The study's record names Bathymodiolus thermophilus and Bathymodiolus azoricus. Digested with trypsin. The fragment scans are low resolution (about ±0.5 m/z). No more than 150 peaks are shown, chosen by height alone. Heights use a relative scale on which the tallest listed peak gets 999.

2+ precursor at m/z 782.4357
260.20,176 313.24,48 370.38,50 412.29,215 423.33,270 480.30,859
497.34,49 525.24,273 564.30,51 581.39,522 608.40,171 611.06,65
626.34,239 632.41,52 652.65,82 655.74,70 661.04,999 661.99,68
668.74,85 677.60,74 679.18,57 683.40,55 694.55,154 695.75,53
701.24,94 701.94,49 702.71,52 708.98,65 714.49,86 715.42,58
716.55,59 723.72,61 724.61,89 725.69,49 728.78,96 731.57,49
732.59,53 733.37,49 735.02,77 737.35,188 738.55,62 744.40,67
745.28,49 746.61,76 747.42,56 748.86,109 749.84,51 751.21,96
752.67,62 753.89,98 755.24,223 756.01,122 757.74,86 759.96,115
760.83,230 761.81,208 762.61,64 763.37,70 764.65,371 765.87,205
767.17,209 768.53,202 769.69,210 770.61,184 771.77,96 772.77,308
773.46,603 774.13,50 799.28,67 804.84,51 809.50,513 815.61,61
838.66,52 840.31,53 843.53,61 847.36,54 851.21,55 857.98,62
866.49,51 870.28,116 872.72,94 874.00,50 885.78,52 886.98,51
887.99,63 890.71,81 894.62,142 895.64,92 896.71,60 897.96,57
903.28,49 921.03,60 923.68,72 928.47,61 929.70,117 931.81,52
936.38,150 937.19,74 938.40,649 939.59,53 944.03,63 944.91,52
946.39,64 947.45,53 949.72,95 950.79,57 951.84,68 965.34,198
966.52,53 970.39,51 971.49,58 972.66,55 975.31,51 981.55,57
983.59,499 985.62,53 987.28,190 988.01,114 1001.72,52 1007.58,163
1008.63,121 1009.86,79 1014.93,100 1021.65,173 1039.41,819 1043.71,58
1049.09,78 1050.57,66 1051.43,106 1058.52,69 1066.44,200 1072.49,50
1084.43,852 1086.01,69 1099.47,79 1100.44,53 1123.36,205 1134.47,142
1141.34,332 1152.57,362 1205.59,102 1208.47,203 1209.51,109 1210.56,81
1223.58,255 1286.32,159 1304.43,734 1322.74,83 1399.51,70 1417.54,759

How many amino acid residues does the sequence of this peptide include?
Its length is 15 residues.

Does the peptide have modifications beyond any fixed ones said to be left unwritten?
No reportable modification.

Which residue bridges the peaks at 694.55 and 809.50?
The gap is 114.95, which matches aspartate (D), residue mass 115.03.

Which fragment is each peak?
260.20 = y2; 423.33 = y3; 480.30 = y4; 581.39 = y5; 694.55 = y6; 809.50 = y7; 938.40 = y8; 1039.41 = y9; 1152.57 = y10; 1223.58 = y11; 1322.74 = y12; 753.89 = y14++; 412.29 = b5; 525.24 = b6; 626.34 = b7; 755.24 = b8; 870.28 = b9; 983.59 = b10; 1084.43 = b11; 1141.34 = b12; 1304.43 = b13; 1417.54 = b14; 564.30 = y5-NH3; 1134.47 = y10-H2O; 1205.59 = y11-H2O; 608.40 = b7-H2O; 737.35 = b8-H2O; 965.34 = b10-H2O; 1066.44 = b11-H2O; 313.24 = a4; 497.34 = a6; 773.46 = prec-H2O++; 695.75 = y6 isotope; 738.55 = b8-H2O isotope; 939.59 = y8 isotope; 966.52 = b10-H2O isotope

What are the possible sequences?
1) GAIVALTEDITGYLK (0.99)